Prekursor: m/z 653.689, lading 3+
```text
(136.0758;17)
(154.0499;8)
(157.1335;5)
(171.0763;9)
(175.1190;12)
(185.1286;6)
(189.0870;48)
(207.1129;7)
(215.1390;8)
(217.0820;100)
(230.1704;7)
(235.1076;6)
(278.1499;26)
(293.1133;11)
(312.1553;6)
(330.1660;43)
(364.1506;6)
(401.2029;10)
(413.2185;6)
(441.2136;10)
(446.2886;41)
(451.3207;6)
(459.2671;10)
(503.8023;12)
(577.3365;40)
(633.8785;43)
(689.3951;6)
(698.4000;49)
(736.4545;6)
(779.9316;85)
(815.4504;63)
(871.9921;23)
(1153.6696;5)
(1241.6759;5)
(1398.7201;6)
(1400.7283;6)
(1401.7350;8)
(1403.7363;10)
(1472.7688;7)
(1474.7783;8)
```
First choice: SELAYEIFDK[+304.2071]GQVR, probability 99%
Monoisotopic mass: 1958.0434 Da | Share of listed intensity explained: 83% | Backbone bonds with an ion: 10 of 13 | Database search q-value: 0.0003 | Protein match: Myomesin 2 (Myom2, Q14BI5) | Protein's organism: Mus musculus | Observed mass: 1958.045 Da
Peak identities: 136.08 Y immonium, 157.13 int(LA-CO), 175.12 y1, 185.13 int(LA), 189.09 a2, 207.11 int(AY-CO), 217.08 b2, 235.11 int(AY), 293.11 int(YE), 312.16 b3-H2O, 330.17 b3, 364.15 int(AYE), 401.20 b4, 446.29 y5 2+, 459.27 y4, 503.80 y6 2+, 577.34 y7 2+, 633.88 y8 2+, 689.40 y9-H2O 2+, 698.40 y9 2+, 779.93 y10 2+, 815.45 y11 2+, 871.99 y12 2+, 1153.67 y7

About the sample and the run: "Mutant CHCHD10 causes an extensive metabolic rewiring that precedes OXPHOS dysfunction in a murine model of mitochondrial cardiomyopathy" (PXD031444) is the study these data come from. The sample was sourced from Mus musculus. Sample conditions: material: heart. The enzyme used for digestion was trypsin. Fragmentation by HCD; spectra measured on Orbitrap Fusion Lumos.